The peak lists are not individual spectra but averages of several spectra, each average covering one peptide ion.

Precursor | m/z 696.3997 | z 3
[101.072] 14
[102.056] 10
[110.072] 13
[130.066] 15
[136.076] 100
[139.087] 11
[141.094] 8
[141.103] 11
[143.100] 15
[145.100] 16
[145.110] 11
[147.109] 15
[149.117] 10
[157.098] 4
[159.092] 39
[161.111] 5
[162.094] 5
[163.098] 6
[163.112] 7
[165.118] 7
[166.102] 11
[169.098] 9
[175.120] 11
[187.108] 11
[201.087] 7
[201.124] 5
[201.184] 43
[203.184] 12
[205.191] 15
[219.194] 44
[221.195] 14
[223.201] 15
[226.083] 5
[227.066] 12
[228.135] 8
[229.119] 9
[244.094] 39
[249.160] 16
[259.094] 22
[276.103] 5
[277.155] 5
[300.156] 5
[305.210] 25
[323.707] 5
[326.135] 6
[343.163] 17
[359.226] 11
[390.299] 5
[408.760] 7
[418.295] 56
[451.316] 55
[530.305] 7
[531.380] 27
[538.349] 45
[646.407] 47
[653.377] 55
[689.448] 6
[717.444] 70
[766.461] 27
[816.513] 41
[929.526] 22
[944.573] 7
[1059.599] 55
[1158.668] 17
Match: [iTRAQ8plex]-LIN[Deamidated]AVQDVYLDSK[iTRAQ8plex]
Probability correct: 99%
Runners-up: nothing close
Modified residues: an iTRAQ 8-plex tag on the N-terminus, deamidation on N3 and an iTRAQ 8-plex tag on K13; Theoretical neutral mass: 2086.1771 Da; Cleavages seen: 12 of 12; Protein: Fructose-bisphosphate aldolase class 1 (fbaB, P0A991); Residues: 334-346; Protein's organism: Escherichia coli; Residues whose order the peaks leave open: none
Ion assignments: immonium Y at 136.08 | b4 at 717.44 | b1 at 418.30 | y1 at 451.32 | y3 at 653.38 | b7 at 1059.60 | b3 at 646.41 | y2 at 538.35 | b5 at 816.51 | int QD at 244.09 | b2 at 531.38 | y4 at 766.46 | tag ion at 305.21 | y5 at 929.53 | int VQD at 343.16 | b8 at 1158.67 | int YL-CO at 249.16 | immonium Q at 101.07 | int IN[Deamidated] at 229.12 | int VQ at 228.14 | b6 at 944.57 | a4 at 689.45 | a1 at 390.30 | int YL at 277.16 | int IN[Deamidated]A at 300.16 | int IN[Deamidated]-CO at 201.12

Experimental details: This sample is of Escherichia coli origin. Precursor fragmentation: HCD.